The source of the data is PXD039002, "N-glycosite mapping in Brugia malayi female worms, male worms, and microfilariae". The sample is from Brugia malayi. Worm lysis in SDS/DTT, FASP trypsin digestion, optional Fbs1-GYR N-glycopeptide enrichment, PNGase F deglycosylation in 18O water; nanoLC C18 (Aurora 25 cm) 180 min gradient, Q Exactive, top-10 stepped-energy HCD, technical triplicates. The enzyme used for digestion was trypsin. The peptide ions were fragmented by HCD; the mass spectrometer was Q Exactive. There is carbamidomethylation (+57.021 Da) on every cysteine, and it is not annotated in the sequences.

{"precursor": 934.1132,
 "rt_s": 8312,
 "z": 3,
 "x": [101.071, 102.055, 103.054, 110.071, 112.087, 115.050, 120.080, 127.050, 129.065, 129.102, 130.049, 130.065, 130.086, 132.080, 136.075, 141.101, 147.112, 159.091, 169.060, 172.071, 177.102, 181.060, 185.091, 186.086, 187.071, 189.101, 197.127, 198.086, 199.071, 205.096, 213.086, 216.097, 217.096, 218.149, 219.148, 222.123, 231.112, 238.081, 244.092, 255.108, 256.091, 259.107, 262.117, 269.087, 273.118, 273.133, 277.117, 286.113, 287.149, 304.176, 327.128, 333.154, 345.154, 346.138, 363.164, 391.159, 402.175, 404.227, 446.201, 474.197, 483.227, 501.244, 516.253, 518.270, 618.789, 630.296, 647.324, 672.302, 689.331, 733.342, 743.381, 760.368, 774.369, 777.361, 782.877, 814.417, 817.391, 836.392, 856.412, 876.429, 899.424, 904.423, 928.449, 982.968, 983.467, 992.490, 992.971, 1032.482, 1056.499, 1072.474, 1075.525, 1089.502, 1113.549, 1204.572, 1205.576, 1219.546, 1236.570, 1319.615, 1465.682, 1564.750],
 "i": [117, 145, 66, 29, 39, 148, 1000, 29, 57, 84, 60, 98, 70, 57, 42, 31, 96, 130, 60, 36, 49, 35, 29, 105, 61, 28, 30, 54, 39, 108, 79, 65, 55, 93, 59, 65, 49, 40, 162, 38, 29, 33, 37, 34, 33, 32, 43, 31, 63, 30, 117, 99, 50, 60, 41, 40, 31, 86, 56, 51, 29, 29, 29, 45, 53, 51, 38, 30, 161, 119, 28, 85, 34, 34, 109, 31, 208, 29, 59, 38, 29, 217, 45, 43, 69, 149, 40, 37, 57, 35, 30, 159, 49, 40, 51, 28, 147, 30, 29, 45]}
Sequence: GGEFGQLFRPDNFVFGQSGAGNNWAK - 0.99
Modifications: none
Chemical formula: C127H178N36O37
Mass error: +0.9 ppm
Share of listed intensity explained: 75%
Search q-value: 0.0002
Precursor neutral mass: 2799.318 Da
Order not fixed by the main ion series: G5-F8, P10-D11, N12-F13, G21-N22
Peaks accounted for: {"101.07": "imm(Q)", "102.06": "imm(E)", "112.09": "imm(R-NH3)", "115.05": "b2", "120.08": "imm(F)", "129.07": "internal GA", "129.10": "y1-H2O", "130.09": "y1-NH3", "147.11": "y1", "159.09": "imm(W)", "169.06": "internal GE-H2O", "172.07": "internal GN", "177.10": "internal FG-CO", "185.09": "internal PD-CO", "186.09": "internal GQ", "187.07": "internal GE", "205.10": "internal FG", "213.09": "internal PD", "216.10": "a3", "218.15": "y2", "244.09": "b3", "255.11": "internal GQS-H2O", "259.11": "internal EF-H2O", "262.12": "internal NF", "273.12": "internal GQS", "277.12": "internal EF", "286.11": "internal GNN", "304.18": "internal FR", "327.13": "internal PDN", "333.15": "internal FGQ", "363.16": "a4", "391.16": "b4", "404.23": "y3", "474.20": "internal PDNF", "483.23": "internal RPDN", "501.24": "y4-NH3", "516.25": "internal FRPD", "518.27": "y4", "618.79": "y12 2+", "672.30": "b7-NH3", "733.34": "b13 2+", "760.37": "y7", "774.37": "b14-NH3 2+", "782.88": "b14 2+", "817.39": "y8", "836.39": "b8", "856.41": "b15 2+", "904.42": "y9", "982.97": "y18 2+", "983.47": "b18-H2O 2+", "992.49": "b9", "1032.48": "y10", "1056.50": "b20 2+", "1072.47": "y11-NH3", "1089.50": "y11", "1204.57": "b11", "1205.58": "y22 2+", "1219.55": "y12-NH3", "1236.57": "y12", "1465.68": "b13", "1564.75": "b14"}